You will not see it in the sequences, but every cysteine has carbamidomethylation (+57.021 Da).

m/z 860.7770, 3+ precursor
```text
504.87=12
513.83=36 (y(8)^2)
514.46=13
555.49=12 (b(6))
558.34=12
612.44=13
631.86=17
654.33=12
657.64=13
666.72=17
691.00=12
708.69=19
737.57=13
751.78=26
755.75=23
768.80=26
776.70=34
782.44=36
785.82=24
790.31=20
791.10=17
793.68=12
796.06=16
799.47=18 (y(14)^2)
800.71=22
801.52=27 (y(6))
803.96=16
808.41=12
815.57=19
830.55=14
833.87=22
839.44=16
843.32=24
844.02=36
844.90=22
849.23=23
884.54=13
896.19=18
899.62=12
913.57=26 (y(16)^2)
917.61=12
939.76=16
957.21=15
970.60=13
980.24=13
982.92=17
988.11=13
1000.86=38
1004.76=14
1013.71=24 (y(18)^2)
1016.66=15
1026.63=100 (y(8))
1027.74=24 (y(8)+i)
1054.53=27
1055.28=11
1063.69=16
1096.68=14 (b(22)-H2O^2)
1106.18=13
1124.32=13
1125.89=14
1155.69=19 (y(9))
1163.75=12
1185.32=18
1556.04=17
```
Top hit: VLDGAVTVLDAQSGVEPQTETVWR(+10.01) (moderate, 80%)

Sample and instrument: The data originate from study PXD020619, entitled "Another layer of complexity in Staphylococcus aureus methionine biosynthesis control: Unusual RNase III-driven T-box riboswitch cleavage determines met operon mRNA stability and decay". The sample material stems from Staphylococcus aureus subsp. aureus str. Newman. Proteins were proteolysed with trypsin. Fragmented by CID. Expect fragment mass errors of up to 0.5 m/z.